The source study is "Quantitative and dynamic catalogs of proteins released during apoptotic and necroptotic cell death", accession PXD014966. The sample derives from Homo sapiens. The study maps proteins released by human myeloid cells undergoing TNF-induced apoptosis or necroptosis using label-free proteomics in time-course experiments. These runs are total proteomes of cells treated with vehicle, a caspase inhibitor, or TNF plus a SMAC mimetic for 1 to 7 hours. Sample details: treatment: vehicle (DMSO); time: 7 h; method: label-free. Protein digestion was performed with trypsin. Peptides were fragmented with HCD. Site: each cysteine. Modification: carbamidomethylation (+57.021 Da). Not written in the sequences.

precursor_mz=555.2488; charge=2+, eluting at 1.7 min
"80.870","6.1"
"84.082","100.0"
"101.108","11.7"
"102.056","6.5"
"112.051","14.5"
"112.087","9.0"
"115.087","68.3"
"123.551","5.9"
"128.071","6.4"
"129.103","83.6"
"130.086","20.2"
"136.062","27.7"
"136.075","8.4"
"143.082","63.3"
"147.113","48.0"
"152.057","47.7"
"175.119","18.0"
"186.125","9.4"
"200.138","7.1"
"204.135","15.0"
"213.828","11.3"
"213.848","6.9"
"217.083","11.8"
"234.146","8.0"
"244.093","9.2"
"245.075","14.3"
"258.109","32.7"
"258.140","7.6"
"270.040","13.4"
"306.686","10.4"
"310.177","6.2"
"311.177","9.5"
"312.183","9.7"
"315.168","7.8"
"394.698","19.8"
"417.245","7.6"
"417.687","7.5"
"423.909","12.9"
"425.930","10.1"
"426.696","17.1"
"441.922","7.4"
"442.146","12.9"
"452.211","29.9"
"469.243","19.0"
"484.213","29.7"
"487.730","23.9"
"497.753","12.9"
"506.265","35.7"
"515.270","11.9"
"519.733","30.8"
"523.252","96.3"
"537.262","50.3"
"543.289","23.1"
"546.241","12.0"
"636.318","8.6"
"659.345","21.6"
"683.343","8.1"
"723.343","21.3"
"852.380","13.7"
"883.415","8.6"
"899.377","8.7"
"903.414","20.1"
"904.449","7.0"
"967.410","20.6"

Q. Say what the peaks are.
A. y1 at 147.113 | y5 at 636.318 | y6 at 723.343 | y7 at 852.380 | y7++ at 426.696 | y8 at 967.410 | y8++ at 484.213 | y9++ at 519.733 | b2 at 143.082 | b3 at 258.109 | y1-H2O at 129.103 | y1-NH3 at 130.086 | y6-CH4SO at 659.345 | y7-CH4SO++ at 394.698 | y7-H2O++ at 417.687 | y8-CH4SO at 903.414 | y8-CH4SO++ at 452.211 | y9-CH4SO++ at 487.730 | a2 at 115.087 | precursor-CH4SO++ at 523.252 | precursor-H2O++ at 546.241 | imm(K-NH3) at 84.082 | imm(K) at 101.108 | imm(E) at 102.056 | imm(R-NH3) at 112.087

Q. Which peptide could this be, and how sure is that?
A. AADESERGM[Oxidation]K, probability 99%

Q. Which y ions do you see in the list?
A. y1, y5, y6, y7, y8 and y9.

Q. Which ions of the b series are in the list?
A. b2 and b3.

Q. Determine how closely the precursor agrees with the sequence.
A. We calculate m/z 555.2482, so the error is +1.0 ppm.